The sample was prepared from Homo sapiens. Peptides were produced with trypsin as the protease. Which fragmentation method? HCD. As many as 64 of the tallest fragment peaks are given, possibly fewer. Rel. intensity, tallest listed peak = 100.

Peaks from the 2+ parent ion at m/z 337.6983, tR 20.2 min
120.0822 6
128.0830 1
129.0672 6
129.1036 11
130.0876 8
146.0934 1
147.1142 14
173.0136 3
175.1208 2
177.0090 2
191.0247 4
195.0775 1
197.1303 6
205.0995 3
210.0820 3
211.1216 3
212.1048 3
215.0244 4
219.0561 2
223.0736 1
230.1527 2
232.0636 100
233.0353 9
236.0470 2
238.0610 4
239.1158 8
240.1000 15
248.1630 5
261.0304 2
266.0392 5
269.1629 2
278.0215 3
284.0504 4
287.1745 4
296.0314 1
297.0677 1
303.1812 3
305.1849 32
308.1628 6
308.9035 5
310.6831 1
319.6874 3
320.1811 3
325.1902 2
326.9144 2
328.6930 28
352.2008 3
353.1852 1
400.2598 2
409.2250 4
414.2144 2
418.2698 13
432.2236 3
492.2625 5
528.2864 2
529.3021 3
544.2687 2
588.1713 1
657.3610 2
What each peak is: y1-18 at 129.1036, y1-17 at 130.0876, y1 at 147.1142, y2-18 at 230.1527, b2-18 at 239.1158, b2-17 at 240.1000, y2 at 248.1630, y3-18 at 287.1745, y3 at 305.1849, precursor-18(2+) at 328.6930, b3-18 at 352.2008, b3-17 at 353.1852, y4-18 at 400.2598, b4-18 at 409.2250, y4 at 418.2698, b5 at 528.2864, y5-17 at 529.3021
First choice: QQIGTK
Posterior probability: 98%
Chemical formula: C28H51N9O10
Precursor mass error: +9.1 ppm
Share of listed intensity explained: 41%
Backbone bonds with an ion: 4 of 5
Residues whose order the peaks leave open: none